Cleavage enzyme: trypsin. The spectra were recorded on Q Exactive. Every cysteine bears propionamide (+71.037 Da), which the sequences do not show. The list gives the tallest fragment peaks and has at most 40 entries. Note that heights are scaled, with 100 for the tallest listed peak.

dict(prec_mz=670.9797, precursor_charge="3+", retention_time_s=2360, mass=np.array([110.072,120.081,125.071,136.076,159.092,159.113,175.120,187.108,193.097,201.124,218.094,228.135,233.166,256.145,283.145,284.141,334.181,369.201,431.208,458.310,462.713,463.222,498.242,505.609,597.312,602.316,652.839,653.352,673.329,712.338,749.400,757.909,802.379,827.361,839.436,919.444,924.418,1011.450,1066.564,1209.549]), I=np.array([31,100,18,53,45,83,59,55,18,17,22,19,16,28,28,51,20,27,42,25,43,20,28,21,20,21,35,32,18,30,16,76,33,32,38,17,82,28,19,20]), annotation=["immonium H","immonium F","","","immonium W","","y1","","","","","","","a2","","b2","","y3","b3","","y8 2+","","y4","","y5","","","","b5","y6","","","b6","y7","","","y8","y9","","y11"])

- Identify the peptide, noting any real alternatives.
  PWFIEEPTSPDDVEGHR (confidence 0.99)

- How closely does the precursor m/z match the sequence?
  From the calculated m/z, 670.9779, an error of +2.7 ppm follows.

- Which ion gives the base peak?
  Peak at m/z 120.081, assigned immonium F: the immonium ion of phenylalanine.

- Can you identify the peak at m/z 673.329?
  The peak at m/z 673.329 comes from b5, that is, the first 5 residues (PWFIE), charge 1+.

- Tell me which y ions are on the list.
  y1, y3, y4, y5, y6, y7, y8, y9 and y11.